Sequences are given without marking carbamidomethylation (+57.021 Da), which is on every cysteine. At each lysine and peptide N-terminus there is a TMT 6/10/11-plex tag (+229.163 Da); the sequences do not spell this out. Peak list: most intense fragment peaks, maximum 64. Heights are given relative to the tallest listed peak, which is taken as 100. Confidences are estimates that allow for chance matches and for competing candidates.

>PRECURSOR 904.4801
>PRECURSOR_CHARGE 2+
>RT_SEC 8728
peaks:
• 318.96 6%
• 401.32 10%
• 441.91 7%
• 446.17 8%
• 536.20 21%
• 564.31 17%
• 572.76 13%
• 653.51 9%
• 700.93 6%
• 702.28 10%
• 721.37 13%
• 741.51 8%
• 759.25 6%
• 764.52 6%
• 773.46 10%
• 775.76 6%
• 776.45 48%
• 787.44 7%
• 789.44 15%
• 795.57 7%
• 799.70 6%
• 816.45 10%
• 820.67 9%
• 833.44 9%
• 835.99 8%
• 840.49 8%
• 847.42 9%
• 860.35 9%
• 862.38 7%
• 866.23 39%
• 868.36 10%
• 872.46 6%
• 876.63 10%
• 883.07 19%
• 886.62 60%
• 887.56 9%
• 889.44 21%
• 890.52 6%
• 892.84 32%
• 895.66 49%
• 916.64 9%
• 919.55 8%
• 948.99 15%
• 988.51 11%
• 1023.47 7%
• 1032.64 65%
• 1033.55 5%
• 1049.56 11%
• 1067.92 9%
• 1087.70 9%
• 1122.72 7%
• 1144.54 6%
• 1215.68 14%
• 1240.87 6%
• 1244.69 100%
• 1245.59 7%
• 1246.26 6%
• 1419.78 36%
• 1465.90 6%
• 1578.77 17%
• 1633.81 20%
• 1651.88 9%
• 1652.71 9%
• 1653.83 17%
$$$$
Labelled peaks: 401.32 is b2+, 446.17 is y4+, 536.20 is a3+, 564.31 is b3+, 721.37 is y7+, 759.25 is b5-NH3+, 776.45 is b5+, 872.46 is b6-NH3+, 889.44 is b6+, 890.52 is b6+ isotope, 895.66 is precursor-H2O++, 919.55 is y9+, 988.51 is b7+, 1032.64 is y10+, 1033.55 is y10+ isotope, 1087.70 is b8+, 1144.54 is b9+, 1215.68 is b10+, 1244.69 is y12+, 1245.59 is y12+ isotope, 1419.78 is b12+, 1633.81 is b14+
Best hit: NGYPDLVVGAFGVDR (very high)
Error: -0.6 ppm
Matched intensity: 50%
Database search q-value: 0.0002
Protein's organism: Mus musculus
Stretches of unproven order: N1-G2, P4-D5, V13-D14

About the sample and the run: Species of origin: Mus musculus. Sample details: strain: NIH3T3; material: cell lysate; extract: biotinylated 20(S)-hydroxycholesterol probe pulldown; method: TMT6plex labelling, real-time search. Proteolytic enzyme: trypsin. Tandem mass spectra were obtained by CID. Fragments were measured at unit resolution, so match them within 0.5 m/z.